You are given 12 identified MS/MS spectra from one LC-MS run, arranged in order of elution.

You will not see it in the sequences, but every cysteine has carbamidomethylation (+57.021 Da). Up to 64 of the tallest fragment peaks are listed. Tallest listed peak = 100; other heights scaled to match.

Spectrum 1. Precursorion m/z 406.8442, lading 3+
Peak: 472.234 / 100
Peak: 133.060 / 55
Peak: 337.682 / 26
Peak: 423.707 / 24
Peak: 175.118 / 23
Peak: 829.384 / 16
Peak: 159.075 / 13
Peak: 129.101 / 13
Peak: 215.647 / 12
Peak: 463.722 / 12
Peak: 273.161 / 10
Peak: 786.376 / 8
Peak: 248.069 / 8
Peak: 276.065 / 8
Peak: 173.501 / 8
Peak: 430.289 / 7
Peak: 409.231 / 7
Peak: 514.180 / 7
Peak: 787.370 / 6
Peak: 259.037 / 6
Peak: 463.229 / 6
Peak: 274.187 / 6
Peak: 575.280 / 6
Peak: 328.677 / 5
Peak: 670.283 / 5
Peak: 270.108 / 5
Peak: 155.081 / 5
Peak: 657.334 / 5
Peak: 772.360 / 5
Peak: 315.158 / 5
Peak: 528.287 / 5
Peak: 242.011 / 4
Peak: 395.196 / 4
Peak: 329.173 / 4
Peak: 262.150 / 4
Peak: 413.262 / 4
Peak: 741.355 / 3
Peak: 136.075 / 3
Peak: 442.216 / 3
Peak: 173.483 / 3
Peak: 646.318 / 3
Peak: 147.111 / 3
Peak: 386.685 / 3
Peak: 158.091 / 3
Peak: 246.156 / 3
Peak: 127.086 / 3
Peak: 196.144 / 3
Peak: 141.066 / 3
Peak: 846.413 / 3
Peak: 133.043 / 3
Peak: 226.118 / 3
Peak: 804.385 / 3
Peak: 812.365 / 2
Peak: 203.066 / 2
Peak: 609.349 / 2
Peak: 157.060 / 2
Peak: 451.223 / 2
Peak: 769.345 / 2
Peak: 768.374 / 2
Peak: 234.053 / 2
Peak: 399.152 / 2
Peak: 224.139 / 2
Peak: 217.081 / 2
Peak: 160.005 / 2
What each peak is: {"y1": 175.118, "y2": 274.187, "y3": 430.289, "y3^2": 215.647, "y4^2": 273.161, "y5^2": 337.682, "y6^2": 395.196, "y7": 846.413, "y7^2": 423.707, "y8^2": 472.234, "y8^3": 315.158, "b2": 276.065, "y1-NH3": 158.091, "y3-NH3": 413.262, "y4-NH3": 528.287, "y5-NH3": 657.334, "y5-H2O^2": 328.677, "y5-NH3^2": 329.173, "y6-NH3": 772.360, "y6-NH3^2": 386.685, "y7-NH3": 829.384, "y8-H2O^2": 463.229, "y8-NH3^2": 463.722, "a2": 248.069, "int. PG-CO": 127.086, "int. PG": 155.081, "int. PGD": 270.108, "int. PGDE": 399.152, "int. PGDED": 514.180, "int. PGDEDR": 670.283, "imm. C(cam)": 133.043}
Leading candidate: DCPGDEDRVR
Conf.: confident, 99%
Matched intensity: 64%
Order not shown by the fragments: D1-C2

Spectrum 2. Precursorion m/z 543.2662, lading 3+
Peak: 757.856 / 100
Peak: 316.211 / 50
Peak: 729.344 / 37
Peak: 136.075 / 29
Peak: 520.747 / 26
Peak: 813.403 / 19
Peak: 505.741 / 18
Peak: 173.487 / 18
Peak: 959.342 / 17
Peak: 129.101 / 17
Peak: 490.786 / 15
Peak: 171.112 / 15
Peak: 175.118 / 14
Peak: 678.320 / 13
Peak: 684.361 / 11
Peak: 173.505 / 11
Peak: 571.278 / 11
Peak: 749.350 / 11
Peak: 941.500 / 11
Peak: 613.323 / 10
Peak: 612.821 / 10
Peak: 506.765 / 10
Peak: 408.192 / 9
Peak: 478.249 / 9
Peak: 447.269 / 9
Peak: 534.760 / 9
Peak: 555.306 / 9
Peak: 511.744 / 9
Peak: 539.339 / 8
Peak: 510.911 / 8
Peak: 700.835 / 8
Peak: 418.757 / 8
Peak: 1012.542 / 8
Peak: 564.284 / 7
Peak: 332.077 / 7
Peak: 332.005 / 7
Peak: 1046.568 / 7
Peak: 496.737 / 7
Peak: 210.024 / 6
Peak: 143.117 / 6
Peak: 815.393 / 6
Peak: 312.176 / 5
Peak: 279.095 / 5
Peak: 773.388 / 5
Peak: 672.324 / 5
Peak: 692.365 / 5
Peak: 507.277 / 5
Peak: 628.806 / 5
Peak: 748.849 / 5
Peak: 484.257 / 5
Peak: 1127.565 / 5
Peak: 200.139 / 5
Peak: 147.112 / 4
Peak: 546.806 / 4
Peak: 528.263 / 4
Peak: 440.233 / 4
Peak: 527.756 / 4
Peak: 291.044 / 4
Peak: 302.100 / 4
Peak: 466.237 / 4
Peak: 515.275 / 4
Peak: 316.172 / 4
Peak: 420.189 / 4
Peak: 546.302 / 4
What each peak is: {"y1": 175.118, "y2": 312.176, "y3": 440.233, "y4": 571.278, "y5": 684.361, "y6": 813.403, "y7": 941.500, "y8": 1012.542, "y8^2": 506.765, "y9": 1127.565, "y9^2": 564.284, "y10^2": 628.806, "y11^2": 672.324, "y12^2": 700.835, "y13^2": 729.344, "y14^2": 757.856, "b2": 171.112, "b9": 815.393, "b9^2": 408.192, "y14-H2O^2": 748.849, "y14-NH3^2": 749.350, "b11-NH3^2": 520.747, "a2": 143.117, "a3": 200.139}
Leading candidate: LGGGSEDAKEIMQHR
Conf.: confident, 99%
Matched intensity: 47%
Order not shown by the fragments: none

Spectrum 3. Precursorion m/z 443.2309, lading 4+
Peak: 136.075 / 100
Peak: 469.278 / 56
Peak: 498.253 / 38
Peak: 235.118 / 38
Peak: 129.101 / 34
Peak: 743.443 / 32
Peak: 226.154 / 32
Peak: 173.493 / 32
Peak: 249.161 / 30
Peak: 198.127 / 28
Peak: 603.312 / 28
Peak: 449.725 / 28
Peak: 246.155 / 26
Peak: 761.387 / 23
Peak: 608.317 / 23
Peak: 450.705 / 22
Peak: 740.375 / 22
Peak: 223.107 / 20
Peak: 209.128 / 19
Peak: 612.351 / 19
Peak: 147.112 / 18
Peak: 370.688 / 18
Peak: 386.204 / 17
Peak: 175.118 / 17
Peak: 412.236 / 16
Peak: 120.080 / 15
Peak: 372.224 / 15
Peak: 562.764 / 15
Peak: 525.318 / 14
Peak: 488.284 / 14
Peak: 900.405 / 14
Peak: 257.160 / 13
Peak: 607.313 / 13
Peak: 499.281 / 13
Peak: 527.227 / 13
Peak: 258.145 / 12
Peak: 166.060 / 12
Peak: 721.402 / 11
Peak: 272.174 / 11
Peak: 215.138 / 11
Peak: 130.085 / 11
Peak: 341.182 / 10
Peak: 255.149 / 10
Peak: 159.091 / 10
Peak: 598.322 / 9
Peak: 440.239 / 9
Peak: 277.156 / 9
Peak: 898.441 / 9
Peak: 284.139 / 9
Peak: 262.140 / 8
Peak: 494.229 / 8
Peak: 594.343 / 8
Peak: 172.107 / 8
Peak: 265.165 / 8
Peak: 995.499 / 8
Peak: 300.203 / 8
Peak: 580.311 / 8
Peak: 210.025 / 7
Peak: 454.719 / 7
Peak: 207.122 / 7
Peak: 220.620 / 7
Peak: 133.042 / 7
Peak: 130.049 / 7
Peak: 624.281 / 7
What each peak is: {"y1": 147.112, "y3": 372.224, "y4": 469.278, "y5": 598.322, "y6": 761.387, "y7": 898.441, "y7^2": 449.725, "y8": 995.499, "y8^2": 498.253, "b2": 226.154, "b3": 412.236, "b4": 525.318, "b5": 612.351, "y1-H2O": 129.101, "y1-NH3": 130.085, "y2-NH3": 258.145, "y5-H2O": 580.311, "b2-NH3": 209.128, "b5-H2O": 594.343, "int. PH": 235.118, "int. PW": 284.139, "int. PHYE": 527.227, "int. PHYEP": 624.281, "imm. Y": 136.075, "imm. W": 159.091}
Leading candidate: KPWLSYPHYEPPQK
Conf.: confident, 99%
Matched intensity: 49%
Order not shown by the fragments: K1-P2, P12-Q13
Likely also present: KQELEEICHDLEAR (4+, m/z 443.22): y1 175.118, y2 246.155, b2 257.160, b3 386.204, y4 488.284, y5 603.312, y7 900.405

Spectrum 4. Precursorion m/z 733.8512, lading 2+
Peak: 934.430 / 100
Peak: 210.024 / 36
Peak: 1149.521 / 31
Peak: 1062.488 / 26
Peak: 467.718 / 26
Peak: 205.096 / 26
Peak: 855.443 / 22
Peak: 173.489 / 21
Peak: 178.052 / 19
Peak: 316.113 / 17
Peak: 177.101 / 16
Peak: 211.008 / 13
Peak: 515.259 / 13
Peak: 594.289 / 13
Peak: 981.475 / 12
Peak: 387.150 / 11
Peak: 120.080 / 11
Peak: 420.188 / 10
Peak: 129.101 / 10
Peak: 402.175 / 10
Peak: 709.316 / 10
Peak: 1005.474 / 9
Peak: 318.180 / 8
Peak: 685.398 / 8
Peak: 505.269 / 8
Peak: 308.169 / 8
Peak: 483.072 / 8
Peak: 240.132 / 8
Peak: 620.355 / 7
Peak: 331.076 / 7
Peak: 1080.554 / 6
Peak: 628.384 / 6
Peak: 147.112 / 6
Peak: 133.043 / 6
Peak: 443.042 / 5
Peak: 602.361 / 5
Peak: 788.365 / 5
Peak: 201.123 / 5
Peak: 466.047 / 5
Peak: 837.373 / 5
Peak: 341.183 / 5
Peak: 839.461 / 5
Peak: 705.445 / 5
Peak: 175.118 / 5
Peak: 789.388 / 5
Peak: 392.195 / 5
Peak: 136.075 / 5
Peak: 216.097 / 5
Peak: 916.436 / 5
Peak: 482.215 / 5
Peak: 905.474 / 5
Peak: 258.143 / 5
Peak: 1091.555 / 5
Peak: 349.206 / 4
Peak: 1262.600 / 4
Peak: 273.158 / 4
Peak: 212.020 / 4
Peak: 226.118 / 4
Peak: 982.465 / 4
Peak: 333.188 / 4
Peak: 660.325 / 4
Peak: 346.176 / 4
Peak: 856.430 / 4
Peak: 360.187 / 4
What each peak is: {"y1": 147.112, "y5": 594.289, "y6": 709.316, "y7": 837.373, "y8": 934.430, "y8^2": 467.718, "y9": 1005.474, "y10": 1062.488, "y11": 1149.521, "y12": 1262.600, "b2": 205.096, "b3": 318.180, "y1-H2O": 129.101, "b6-H2O": 515.259, "a2": 177.101, "int. LS": 201.123, "int. SGA": 216.097, "int. PQ": 226.118, "int. LSG-H2O": 240.132, "int. LSG": 258.143, "imm. F": 120.080, "imm. C(cam)": 133.043}
Leading candidate: GFLSGAPQDCSSLK
Conf.: confident, 99%
Matched intensity: 50%
Order not shown by the fragments: G1-F2, C10-L13

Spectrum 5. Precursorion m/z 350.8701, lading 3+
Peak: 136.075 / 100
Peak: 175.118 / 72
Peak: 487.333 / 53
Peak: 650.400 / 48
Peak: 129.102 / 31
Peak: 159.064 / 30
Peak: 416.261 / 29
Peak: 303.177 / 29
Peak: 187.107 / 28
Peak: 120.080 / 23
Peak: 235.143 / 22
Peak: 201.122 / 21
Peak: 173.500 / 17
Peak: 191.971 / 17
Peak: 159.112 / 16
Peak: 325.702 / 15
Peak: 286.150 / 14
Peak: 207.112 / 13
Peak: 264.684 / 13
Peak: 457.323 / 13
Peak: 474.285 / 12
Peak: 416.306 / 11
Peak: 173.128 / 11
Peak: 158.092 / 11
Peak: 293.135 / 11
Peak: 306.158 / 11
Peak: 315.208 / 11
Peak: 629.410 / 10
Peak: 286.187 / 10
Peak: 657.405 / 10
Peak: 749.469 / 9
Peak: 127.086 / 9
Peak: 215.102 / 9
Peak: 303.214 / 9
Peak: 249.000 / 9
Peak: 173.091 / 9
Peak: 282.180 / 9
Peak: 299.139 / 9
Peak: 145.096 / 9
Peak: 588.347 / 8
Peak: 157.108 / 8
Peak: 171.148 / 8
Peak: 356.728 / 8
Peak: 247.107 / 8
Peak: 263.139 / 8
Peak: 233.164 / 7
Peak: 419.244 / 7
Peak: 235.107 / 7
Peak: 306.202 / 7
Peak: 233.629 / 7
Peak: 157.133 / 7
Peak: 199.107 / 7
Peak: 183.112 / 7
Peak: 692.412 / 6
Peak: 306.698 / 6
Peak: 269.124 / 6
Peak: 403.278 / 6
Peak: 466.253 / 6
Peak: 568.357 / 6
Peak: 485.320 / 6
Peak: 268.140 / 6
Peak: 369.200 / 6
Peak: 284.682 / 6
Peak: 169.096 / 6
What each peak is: {"y1": 175.118, "y2": 303.177, "y3": 416.261, "y5": 588.347, "b2": 201.122, "y1-H2O": 157.108, "y1-NH3": 158.092, "y2-NH3": 286.150, "b2-H2O": 183.112, "b3-H2O": 282.180, "a2": 173.128, "imm. Y": 136.075}
Leading candidate: LSVYTALQR
Conf.: confident, 98%
Matched intensity: 33%
Order not shown by the fragments: L1-S2, V3-Y4, T5-A6

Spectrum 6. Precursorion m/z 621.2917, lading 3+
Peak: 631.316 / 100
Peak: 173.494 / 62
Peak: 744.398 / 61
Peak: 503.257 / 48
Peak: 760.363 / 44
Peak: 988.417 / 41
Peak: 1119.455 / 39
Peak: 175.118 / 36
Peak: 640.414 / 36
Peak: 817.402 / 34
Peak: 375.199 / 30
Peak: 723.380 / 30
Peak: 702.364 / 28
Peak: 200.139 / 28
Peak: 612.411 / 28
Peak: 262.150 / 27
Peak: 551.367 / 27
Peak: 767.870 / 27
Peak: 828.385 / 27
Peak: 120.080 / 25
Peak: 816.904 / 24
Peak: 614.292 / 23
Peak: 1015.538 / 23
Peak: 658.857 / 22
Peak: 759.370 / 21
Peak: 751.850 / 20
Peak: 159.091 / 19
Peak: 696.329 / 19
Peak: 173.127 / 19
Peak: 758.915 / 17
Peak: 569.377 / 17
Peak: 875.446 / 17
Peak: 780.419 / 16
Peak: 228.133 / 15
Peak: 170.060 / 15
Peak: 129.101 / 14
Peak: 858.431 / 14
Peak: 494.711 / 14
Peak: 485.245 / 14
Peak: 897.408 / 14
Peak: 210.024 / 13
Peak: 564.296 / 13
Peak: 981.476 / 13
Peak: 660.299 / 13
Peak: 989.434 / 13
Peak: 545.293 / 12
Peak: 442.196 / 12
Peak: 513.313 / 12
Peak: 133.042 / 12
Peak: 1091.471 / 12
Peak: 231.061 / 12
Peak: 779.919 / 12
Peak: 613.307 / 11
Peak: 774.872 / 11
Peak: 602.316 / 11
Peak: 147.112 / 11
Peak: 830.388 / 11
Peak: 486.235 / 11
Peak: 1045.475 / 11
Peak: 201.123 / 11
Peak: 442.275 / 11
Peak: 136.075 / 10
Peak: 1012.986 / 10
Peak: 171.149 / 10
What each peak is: {"y1": 175.118, "y2": 262.150, "y6": 660.299, "y7": 759.370, "y8": 858.431, "imm. F": 120.080, "imm. W": 159.091}
Leading candidate: WQNFFSGHVVGEPDSR
Conf.: probable, 90%
Matched intensity: 11%
Order not shown by the fragments: W1-H8, G11-D14
Likely also present: DDIQRAECMLQQAER (3+, m/z 621.62): b2 231.061, y3 375.199, y4 503.257, y5 631.316, y6 744.398, b7 828.385, y7 875.446, b8 988.417, b9 1119.455

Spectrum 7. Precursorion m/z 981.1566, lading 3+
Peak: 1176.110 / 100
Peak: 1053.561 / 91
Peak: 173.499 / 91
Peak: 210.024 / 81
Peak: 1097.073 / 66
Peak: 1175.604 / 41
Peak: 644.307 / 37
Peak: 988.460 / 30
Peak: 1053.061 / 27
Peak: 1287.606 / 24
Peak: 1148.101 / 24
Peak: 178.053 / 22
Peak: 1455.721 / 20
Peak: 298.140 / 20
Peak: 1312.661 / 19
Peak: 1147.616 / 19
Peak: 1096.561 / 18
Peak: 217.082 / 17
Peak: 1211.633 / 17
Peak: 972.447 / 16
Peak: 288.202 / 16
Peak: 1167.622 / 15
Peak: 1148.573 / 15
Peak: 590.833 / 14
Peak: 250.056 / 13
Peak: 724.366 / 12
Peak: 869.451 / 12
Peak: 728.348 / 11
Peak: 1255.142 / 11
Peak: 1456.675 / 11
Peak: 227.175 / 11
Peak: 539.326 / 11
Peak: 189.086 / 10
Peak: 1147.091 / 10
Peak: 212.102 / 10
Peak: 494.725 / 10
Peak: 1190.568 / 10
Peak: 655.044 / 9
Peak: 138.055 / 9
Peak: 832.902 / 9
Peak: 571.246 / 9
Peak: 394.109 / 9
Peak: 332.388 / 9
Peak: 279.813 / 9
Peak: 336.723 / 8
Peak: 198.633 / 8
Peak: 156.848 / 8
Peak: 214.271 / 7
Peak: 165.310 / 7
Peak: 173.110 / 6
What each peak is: {"y2": 288.202, "y8": 988.460, "y8^2": 494.725, "y10": 1190.568, "y11": 1287.606, "y11^2": 644.307, "y13": 1455.721, "y13^2": 728.348, "b2": 227.175, "b5": 539.326}
Leading candidate: LLTPNPGYGTQVGTSPAPTTPTEEEDLR
Conf.: probable, 90%
Matched intensity: 16%
Order not shown by the fragments: T3-N5, P6-S15, P16-A17, P21-D26, L27-R28

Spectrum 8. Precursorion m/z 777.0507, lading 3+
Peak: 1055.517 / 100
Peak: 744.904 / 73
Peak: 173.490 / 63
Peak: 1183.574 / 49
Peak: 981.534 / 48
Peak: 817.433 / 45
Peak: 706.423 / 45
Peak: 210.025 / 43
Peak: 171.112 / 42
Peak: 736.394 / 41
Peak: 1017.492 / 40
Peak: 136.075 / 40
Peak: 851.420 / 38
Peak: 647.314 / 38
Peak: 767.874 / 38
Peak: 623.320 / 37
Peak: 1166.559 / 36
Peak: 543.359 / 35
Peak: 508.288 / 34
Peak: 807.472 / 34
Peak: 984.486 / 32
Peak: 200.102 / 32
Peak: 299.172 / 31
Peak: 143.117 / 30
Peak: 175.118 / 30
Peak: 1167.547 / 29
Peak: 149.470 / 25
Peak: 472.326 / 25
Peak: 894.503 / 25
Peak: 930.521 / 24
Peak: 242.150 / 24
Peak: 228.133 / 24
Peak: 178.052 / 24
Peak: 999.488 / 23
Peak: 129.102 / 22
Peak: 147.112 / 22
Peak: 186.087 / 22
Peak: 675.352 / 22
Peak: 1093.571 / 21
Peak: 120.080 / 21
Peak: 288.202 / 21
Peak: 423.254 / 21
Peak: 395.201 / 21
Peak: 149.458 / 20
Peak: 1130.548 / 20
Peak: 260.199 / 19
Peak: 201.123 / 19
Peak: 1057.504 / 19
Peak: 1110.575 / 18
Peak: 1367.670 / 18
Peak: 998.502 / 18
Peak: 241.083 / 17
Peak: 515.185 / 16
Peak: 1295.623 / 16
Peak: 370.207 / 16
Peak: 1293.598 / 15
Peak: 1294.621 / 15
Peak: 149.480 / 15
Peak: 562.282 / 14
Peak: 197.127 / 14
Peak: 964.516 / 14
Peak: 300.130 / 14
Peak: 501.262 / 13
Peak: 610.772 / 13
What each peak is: {"y1": 175.118, "y2": 288.202, "y4": 472.326, "y5": 543.359, "y6": 706.423, "y7": 807.472, "y8": 894.503, "y9": 981.534, "y10": 1110.575, "b2": 171.112, "b3": 228.133, "b4": 299.172, "b11": 1017.492, "y9-NH3": 964.516, "y12-NH3": 1295.623, "a2": 143.117, "imm. Y": 136.075}
Leading candidate: AVGAVTSQSTDMAESSTYAAIIR
Conf.: confident, 99%
Matched intensity: 28%
Order not shown by the fragments: A1-V2, V5-D11, M12-A13, A20-I21
Likely also present: VAAQQGFDLDLGYR (2+, m/z 776.89): b3 242.150, b4 370.207, y3 395.201, y4 508.288, y6 736.394, y7 851.420, y9 1055.517, y10 1183.574

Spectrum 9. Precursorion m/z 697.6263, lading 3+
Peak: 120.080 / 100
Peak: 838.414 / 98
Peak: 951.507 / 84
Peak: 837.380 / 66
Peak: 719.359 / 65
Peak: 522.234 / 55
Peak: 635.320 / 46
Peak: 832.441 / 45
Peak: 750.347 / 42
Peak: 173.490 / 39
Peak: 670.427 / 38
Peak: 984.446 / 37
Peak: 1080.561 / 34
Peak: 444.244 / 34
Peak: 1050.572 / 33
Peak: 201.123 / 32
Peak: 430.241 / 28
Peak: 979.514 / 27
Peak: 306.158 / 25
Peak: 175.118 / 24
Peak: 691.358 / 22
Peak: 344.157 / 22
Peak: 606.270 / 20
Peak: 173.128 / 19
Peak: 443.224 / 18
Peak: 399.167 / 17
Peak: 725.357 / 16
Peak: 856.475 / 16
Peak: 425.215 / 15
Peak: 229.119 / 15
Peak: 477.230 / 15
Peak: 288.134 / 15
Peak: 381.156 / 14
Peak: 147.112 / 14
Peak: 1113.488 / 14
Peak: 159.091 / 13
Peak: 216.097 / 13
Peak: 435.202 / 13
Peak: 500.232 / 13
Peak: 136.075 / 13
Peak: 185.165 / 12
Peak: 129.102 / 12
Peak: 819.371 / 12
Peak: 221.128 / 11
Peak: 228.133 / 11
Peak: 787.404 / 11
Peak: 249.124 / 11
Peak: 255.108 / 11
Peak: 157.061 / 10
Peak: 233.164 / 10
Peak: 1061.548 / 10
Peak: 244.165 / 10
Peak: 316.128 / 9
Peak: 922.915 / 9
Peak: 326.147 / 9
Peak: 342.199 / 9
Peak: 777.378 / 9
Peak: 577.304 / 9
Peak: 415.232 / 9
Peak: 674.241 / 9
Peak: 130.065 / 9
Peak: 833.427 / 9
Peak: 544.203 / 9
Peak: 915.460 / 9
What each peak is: {"y1": 175.118, "y2": 306.158, "y3": 435.202, "y4": 522.234, "y5": 635.320, "y6": 750.347, "y7": 837.380, "y8": 984.446, "y9": 1113.488, "b5": 544.203, "y7-H2O": 819.371, "b6-NH3": 674.241, "imm. F": 120.080}
Leading candidate: DGEQNFSAEEFSDISEMR
Conf.: confident, 99%
Matched intensity: 30%
Order not shown by the fragments: D1-N5, F6-E9

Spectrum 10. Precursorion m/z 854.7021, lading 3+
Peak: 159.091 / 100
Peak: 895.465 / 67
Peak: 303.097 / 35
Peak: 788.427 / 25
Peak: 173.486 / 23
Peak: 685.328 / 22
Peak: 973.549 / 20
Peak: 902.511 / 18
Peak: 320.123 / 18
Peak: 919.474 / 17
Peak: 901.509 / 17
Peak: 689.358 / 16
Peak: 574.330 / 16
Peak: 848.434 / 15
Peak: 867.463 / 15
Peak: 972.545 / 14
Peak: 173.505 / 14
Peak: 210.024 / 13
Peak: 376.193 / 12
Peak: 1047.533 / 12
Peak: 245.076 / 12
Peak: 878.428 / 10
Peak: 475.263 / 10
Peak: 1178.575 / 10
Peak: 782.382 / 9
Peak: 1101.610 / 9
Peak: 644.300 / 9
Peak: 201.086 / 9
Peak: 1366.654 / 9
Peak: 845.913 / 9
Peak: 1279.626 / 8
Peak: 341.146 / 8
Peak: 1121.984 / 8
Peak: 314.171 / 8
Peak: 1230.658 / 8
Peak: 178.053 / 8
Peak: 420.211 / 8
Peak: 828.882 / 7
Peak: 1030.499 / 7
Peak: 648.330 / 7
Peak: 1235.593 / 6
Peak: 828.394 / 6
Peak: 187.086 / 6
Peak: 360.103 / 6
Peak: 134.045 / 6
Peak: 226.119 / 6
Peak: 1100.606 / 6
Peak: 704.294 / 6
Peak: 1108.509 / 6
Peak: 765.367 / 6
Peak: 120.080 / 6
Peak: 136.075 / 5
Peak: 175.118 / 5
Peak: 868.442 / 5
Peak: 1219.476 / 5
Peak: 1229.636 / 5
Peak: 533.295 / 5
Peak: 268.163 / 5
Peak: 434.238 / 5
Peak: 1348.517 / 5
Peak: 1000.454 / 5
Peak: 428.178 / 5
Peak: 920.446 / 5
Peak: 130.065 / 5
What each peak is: {"y1": 134.045, "y2": 320.123, "b6": 685.328, "b7": 782.382, "b8": 895.465, "b11": 1235.593, "b15^2": 828.394, "b20^2": 1121.984, "b7-NH3": 765.367, "b8-NH3": 878.428, "a8": 867.463, "int. PQD": 341.146, "int. DED": 360.103, "int. PQDS": 428.178, "imm. F": 120.080, "imm. W": 159.091}
Leading candidate: LGNREDPLPQDSFEGVDEDEWD
Conf.: probable, 90%
Matched intensity: 38%
Order not shown by the fragments: L1-D6, P9-D11, S12-G15, V16-E20
Likely also present: GFGTDEQAIVDVVSNR (2+, m/z 853.92): y1 175.118, y3 376.193, y4 475.263, y5 574.330, y6 689.358, y7 788.427, y8 901.509, y9 972.545, y10 1100.606

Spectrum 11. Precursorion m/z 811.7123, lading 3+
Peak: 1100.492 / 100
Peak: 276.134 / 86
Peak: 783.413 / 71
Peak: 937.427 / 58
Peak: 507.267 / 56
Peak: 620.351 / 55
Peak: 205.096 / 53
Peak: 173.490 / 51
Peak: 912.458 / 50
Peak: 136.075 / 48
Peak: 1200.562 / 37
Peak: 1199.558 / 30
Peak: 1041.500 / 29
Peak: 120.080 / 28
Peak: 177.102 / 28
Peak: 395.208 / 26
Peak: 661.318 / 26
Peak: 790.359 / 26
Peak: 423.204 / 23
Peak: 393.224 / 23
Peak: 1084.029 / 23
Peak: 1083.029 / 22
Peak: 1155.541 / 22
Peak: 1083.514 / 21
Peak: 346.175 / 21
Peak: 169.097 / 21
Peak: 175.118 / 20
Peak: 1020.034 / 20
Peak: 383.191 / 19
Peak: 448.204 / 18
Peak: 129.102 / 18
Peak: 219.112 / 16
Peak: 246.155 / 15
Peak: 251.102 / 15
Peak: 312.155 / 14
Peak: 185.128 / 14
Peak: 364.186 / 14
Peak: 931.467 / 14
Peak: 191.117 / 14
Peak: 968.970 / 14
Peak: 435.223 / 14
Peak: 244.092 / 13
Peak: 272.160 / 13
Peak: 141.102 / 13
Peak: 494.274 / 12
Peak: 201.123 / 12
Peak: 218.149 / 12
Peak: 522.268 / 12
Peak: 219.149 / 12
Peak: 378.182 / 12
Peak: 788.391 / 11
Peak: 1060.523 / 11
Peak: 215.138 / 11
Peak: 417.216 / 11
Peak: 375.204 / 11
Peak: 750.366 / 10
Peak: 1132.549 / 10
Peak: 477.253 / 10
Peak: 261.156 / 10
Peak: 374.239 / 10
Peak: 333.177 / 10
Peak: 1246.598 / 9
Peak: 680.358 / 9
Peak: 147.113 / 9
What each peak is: {"y1": 175.118, "y2": 246.155, "y3": 393.224, "y4": 507.267, "y5": 620.351, "y6": 783.413, "y7": 912.458, "y8": 1041.500, "y9": 1155.541, "b2": 251.102, "b3": 364.186, "b4": 435.223, "b7": 750.366, "b3-H2O": 346.175, "b4-H2O": 417.216, "int. SIA": 272.160, "int. LNF": 375.204, "imm. F": 120.080, "imm. Y": 136.075}
Leading candidate: YSIALSDIGDNENEEYLNFAR
Conf.: confident, 99%
Matched intensity: 34%
Order not shown by the fragments: Y1-S2, L5-D7, I8-E12
Likely also present: GFAFVYFENVDDAK (2+, m/z 811.38): y1 147.113, b2 205.096, y2 218.149, b3 276.134, y3 333.177, b4 423.204, y4 448.204, b5 522.268, y6 661.318, y7 790.359, y8 937.427, y9 1100.492, y10 1199.558

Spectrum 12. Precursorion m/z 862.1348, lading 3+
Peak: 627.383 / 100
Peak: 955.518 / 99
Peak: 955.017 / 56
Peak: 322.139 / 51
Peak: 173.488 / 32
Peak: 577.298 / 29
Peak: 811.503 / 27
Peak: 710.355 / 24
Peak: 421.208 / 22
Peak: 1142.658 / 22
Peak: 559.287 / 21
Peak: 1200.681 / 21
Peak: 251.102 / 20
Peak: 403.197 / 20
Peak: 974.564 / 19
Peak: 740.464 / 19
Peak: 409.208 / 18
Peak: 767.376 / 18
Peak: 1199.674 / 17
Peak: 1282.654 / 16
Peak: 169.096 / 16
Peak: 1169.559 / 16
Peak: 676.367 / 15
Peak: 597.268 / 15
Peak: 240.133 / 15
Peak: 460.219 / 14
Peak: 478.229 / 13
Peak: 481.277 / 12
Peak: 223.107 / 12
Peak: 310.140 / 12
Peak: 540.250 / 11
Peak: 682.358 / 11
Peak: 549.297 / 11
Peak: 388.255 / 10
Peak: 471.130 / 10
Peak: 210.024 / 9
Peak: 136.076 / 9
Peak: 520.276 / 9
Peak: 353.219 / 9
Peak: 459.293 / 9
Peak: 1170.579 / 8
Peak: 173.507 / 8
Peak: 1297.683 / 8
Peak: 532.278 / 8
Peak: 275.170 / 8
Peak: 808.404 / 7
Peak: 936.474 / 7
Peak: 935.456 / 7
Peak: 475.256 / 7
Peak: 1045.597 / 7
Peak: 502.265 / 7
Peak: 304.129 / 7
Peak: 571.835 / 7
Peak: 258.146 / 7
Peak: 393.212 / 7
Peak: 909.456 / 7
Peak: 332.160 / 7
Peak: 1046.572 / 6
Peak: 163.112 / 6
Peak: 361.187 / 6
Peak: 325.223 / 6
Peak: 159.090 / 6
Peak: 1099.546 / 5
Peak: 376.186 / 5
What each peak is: {"y2": 275.170, "y3": 388.255, "y4": 459.293, "y6": 627.383, "y7": 740.464, "y8": 811.503, "y9": 974.564, "y10": 1045.597, "y11": 1142.658, "y11^2": 571.835, "y12": 1199.674, "y19^2": 955.017, "b2": 251.102, "b3": 322.139, "b4": 421.208, "b5": 520.276, "b6": 577.298, "b7": 676.367, "y2-NH3": 258.146, "b3-H2O": 304.129, "b4-H2O": 403.197, "b5-H2O": 502.265, "b6-H2O": 559.287, "a2": 223.107, "a4": 393.212, "int. PA": 169.096, "int. PAA": 240.133, "int. PPD": 310.140, "int. PAY": 332.160, "int. VGVP": 353.219, "int. VPPD": 409.208, "int. PAALQ": 481.277, "int. PPDVM": 540.250, "int. PPDVMG": 597.268, "imm. Y": 136.076, "y19^2 iso1": 955.518, "y12 iso1": 1200.681}
Leading candidate: SYAVVGVPPDVMGIGPAYAIPAALQK
Conf.: confident, 99%
Matched intensity: 73%
Order not shown by the fragments: S1-Y2, P8-I14, P21-A22, Q25-K26

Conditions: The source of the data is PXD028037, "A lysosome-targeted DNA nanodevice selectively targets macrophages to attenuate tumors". In terms of species, the sample is from Mus musculus. Digestion of the proteins employed trypsin. Spectra were acquired by HCD fragmentation; the instrument was Orbitrap Fusion Lumos.